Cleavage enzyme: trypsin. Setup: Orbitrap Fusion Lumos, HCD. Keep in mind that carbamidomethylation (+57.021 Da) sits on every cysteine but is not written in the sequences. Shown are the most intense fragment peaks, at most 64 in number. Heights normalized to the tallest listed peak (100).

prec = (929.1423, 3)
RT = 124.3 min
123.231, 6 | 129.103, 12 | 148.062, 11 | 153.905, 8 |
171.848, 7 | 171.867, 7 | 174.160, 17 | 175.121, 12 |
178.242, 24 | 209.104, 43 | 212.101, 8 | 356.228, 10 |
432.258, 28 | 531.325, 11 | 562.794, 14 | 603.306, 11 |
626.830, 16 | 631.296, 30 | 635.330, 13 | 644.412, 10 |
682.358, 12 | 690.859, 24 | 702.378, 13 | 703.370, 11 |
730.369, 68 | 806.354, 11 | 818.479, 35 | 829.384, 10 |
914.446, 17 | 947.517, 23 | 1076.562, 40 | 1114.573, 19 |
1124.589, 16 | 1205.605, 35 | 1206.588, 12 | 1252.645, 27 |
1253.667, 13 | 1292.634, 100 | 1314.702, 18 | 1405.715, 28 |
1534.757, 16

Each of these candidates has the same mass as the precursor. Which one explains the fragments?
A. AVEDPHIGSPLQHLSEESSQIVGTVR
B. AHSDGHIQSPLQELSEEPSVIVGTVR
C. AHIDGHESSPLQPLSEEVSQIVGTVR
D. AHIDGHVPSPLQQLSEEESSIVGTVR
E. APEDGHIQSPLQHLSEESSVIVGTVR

Selected: D, AHIDGHVPSPLQQLSEEESSIVGTVR.

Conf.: 0.99
Peaks accounted for: y12 = 1292.634 | b7 = 730.369 | b2 = 209.104 | y10 = 1076.562 | y8 = 818.479 | y11 = 1205.605 | b6 = 631.296 | y13 = 1405.715 | y4 = 432.258 | b12 = 1252.645 | b13^2 = 690.859 | y9 = 947.517 | b9 = 914.446 | b12^2 = 626.830 | b11 = 1124.589 | b11^2 = 562.794 | y1 = 175.121 | y11^2 = 603.306 | y5 = 531.325 | y13^2 = 703.370 | y6 = 644.412